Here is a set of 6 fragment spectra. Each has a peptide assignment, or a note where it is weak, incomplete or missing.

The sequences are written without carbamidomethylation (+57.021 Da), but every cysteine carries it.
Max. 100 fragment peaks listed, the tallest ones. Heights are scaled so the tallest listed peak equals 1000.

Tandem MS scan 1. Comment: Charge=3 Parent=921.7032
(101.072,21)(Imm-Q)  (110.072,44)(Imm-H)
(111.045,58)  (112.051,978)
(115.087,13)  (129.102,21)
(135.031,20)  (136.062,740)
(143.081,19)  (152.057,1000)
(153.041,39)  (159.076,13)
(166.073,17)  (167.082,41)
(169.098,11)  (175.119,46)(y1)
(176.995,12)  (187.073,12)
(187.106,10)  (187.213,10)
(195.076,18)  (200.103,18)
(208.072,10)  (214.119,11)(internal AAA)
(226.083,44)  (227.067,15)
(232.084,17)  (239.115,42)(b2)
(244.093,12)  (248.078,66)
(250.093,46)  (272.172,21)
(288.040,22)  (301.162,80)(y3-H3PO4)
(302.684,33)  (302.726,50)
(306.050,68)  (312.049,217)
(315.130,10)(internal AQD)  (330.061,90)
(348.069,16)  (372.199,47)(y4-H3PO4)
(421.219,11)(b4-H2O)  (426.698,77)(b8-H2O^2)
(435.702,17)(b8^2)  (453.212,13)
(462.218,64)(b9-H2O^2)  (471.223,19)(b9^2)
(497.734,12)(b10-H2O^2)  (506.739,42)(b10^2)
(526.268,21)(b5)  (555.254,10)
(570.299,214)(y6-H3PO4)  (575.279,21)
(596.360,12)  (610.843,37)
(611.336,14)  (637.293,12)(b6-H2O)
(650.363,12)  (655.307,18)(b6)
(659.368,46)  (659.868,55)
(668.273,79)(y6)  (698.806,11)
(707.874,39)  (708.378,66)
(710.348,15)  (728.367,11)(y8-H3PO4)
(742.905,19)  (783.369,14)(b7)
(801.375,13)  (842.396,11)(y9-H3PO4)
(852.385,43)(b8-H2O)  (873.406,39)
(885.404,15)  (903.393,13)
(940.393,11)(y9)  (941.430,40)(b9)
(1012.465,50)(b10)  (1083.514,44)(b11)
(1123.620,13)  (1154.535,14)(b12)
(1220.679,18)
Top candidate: HTSISEQSAAAAQDSGS[Phospho]DNGTPTAGS[Phospho]R
Certainty: 0.50
Alternatives: HTSISEQSAAAAQDS[Phospho]GSDNGTPTAGS[Phospho]R (0.50)
The peaks do not settle the modification site.

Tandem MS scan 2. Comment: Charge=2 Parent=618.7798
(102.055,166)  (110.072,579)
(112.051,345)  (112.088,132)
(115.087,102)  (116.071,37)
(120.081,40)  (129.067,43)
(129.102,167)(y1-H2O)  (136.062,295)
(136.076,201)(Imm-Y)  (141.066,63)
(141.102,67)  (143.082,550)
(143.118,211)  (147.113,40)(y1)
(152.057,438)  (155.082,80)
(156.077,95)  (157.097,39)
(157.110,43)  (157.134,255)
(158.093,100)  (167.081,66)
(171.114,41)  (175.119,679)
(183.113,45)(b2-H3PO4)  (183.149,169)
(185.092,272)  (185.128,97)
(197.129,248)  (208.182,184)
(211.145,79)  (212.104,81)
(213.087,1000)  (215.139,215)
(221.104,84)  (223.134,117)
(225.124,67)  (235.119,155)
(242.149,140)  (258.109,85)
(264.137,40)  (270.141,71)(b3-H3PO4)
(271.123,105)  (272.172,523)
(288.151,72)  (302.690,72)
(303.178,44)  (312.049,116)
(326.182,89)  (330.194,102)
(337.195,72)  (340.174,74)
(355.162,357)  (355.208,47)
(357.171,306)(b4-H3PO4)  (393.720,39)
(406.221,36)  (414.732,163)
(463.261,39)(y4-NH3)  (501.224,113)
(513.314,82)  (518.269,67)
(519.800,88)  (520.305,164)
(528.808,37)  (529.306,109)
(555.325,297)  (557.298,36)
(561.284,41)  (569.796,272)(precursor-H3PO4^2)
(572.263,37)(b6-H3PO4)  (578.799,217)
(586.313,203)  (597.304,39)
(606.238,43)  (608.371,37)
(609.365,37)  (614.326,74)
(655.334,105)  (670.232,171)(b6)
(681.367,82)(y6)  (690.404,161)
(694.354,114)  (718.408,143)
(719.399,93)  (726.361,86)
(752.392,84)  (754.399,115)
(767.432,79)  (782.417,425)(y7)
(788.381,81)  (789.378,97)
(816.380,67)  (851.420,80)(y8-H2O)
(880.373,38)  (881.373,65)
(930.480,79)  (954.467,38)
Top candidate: T[Phospho]VSSTNSYVAK
Certainty: 0.35
Alternatives: TVSS[Phospho]TNSYVAK (0.15); TVS[Phospho]STNSYVAK (0.10)
The peaks do not settle the modification site.

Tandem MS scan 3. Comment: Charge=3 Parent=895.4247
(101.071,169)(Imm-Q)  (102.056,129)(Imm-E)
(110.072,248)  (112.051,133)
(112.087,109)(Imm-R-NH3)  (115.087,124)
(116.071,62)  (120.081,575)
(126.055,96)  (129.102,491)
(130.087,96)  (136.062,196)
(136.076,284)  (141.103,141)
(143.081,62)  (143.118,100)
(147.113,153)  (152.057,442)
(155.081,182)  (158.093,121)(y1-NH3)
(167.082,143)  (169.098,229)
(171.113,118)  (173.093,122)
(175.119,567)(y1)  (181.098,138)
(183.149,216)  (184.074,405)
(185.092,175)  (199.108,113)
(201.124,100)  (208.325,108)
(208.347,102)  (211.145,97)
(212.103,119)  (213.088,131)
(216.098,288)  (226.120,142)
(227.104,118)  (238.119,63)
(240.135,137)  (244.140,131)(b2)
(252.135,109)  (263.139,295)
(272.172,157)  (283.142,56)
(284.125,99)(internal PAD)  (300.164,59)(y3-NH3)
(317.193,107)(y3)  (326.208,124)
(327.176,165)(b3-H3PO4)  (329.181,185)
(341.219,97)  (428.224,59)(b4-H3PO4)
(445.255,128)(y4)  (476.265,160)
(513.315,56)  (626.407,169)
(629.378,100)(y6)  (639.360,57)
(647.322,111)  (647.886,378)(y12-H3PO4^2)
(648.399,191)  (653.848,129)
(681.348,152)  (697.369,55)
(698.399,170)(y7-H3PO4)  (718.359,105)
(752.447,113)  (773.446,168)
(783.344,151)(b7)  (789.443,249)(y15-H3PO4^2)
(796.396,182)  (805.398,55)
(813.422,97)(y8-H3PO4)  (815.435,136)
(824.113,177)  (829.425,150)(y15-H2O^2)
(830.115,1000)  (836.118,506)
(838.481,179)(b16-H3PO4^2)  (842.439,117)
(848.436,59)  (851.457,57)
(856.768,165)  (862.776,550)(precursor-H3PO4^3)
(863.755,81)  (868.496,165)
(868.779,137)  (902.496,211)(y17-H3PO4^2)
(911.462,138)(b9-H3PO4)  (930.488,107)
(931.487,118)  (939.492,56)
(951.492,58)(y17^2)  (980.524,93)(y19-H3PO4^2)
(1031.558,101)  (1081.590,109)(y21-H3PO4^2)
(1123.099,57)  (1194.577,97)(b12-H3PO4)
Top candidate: SRT[Phospho]TTGVPEPADLLRVDS[Phospho]ALQAAR
Certainty: 0.50
Alternatives: S[Phospho]RTTTGVPEPADLLRVDS[Phospho]ALQAAR (0.25); SRTT[Phospho]TGVPEPADLLRVDS[Phospho]ALQAAR (0.05); SRTTT[Phospho]GVPEPADLLRVDS[Phospho]ALQAAR (0.05)
The peaks do not settle the modification site.

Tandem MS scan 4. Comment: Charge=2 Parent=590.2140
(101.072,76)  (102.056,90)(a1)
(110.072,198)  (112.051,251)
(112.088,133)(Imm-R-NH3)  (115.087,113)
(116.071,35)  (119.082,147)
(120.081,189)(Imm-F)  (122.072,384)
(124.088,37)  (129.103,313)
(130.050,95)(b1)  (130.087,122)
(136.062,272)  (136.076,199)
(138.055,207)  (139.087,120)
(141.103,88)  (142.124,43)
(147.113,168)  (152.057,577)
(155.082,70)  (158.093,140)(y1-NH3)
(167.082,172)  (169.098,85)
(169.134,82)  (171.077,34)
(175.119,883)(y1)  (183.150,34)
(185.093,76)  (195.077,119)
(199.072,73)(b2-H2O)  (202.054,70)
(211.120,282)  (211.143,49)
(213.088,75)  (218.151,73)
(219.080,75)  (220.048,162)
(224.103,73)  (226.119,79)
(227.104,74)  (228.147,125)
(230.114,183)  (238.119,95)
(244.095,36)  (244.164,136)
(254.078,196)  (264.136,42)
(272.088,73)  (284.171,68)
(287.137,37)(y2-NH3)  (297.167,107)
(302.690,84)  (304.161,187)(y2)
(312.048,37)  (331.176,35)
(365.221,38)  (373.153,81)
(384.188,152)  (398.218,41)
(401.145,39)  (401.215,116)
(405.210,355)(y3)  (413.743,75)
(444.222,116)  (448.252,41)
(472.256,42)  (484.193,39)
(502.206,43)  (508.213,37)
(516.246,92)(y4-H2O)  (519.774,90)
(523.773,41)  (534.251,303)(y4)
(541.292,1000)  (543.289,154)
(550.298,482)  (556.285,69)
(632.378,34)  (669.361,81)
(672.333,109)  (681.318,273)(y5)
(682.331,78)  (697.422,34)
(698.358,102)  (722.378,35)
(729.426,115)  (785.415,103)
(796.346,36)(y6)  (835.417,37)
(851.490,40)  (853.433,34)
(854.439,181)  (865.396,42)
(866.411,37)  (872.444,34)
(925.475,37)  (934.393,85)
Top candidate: [Acetyl]-SSS[Phospho]DFETER
Certainty: 0.55
Alternatives: [Acetyl]-SS[Phospho]SDFETER (0.35); [Acetyl]-S[Phospho]SSDFETER (0.10)
The peaks do not settle the modification site.

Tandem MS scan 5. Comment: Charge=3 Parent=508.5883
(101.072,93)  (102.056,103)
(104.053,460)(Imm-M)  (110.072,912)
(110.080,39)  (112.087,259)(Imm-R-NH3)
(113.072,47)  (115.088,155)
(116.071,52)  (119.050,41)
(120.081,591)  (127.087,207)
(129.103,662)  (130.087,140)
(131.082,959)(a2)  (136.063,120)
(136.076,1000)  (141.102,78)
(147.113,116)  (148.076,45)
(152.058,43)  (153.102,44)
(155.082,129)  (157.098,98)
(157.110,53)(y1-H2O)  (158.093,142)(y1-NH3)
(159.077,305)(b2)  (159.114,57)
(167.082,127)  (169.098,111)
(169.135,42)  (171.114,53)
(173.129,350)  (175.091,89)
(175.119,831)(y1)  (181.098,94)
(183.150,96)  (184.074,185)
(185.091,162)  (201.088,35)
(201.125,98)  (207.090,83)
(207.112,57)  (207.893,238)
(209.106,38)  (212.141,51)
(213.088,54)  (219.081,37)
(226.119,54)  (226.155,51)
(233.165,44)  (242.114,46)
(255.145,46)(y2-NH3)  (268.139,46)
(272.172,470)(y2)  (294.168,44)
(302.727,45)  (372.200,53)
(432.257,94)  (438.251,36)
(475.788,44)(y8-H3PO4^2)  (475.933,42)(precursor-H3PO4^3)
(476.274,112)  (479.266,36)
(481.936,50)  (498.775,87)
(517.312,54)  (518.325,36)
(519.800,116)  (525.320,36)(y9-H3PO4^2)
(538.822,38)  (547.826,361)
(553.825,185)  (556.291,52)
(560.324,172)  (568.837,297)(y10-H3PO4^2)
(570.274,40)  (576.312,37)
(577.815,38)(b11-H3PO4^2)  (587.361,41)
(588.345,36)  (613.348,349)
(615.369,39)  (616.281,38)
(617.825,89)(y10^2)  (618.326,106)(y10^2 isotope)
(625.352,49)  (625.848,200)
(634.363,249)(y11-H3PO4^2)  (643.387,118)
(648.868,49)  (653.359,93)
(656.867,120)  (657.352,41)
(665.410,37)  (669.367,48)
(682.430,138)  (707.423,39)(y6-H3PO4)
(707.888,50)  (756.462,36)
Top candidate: SAMSVSRPLRS[Phospho]PR
Certainty: 0.90
Molecular formula: C59H107N22O21PS; Matched intensity: 31%; Bonds covered: 4 of 12; Order taken from the database: S1-A2, S4-S11

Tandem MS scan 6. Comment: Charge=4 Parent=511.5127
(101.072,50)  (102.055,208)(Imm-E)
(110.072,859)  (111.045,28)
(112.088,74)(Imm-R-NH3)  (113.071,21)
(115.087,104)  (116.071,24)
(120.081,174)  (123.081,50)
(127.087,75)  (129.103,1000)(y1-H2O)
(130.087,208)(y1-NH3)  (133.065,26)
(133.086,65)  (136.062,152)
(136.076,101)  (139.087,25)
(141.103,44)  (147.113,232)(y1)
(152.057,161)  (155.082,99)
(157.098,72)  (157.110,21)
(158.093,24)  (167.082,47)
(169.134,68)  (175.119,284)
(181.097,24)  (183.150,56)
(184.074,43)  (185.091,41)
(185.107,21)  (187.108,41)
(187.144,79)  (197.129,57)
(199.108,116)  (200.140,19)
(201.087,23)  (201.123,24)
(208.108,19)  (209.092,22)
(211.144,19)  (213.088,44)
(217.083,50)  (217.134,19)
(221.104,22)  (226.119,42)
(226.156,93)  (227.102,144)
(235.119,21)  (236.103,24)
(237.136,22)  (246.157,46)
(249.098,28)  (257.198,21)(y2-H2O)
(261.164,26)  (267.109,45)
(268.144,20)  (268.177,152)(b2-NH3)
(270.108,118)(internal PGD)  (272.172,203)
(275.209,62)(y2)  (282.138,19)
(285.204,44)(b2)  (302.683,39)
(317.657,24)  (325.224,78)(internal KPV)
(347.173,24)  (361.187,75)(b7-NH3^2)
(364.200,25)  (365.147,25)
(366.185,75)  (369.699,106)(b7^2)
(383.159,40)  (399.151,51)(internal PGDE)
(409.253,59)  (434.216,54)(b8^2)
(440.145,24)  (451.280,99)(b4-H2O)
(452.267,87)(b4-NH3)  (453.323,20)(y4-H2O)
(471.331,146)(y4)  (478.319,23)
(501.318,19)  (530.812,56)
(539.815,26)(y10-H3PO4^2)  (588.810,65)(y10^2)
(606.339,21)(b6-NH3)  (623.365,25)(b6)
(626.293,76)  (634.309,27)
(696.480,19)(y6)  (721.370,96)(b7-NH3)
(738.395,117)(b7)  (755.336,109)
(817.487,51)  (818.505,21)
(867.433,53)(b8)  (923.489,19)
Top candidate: KRPSPGDEPESS[Phospho]PKPVKK
Certainty: 0.75
Alternatives: KRPSPGDEPES[Phospho]SPKPVKK (0.25)
The peaks do not settle the modification site.

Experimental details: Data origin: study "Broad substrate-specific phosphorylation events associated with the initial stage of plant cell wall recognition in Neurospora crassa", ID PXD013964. The sample comes from Neurospora crassa. Protein cleavage by trypsin. For these measurements the instrument was Q Exactive.